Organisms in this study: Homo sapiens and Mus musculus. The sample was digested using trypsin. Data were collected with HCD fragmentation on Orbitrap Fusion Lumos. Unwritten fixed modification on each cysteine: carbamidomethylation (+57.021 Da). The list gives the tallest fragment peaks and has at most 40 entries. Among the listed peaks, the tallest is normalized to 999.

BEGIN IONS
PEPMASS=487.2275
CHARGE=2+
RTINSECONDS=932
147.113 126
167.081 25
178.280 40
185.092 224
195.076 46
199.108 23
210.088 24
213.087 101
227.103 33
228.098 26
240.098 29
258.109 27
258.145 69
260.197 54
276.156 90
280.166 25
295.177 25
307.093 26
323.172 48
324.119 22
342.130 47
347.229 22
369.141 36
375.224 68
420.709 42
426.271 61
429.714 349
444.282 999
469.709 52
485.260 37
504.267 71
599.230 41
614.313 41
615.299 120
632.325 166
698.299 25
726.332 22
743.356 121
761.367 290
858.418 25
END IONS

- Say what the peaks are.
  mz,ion
147.113,y1
276.156,y2
375.224,y3
504.267,y4
632.325,y5
761.367,y6
858.418,y7
429.714,y7++
213.087,b2
342.130,b3
599.230,b5
698.299,b6
258.145,y2-H2O
614.313,y5-H2O
615.299,y5-NH3
743.356,y6-H2O
420.709,y7-H2O++
195.076,b2-H2O
324.119,b3-H2O
185.092,a2
199.108,PE-CO internal
227.103,PE internal
240.098,EQ-H2O internal
258.109,EQ internal

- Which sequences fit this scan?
  * DPEQEVEK: 0.99

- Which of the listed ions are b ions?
  b2, b3, b5 and b6.

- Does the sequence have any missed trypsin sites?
  The peptide contains none.

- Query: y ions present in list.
  y1, y2, y3, y4, y5, y6 and y7.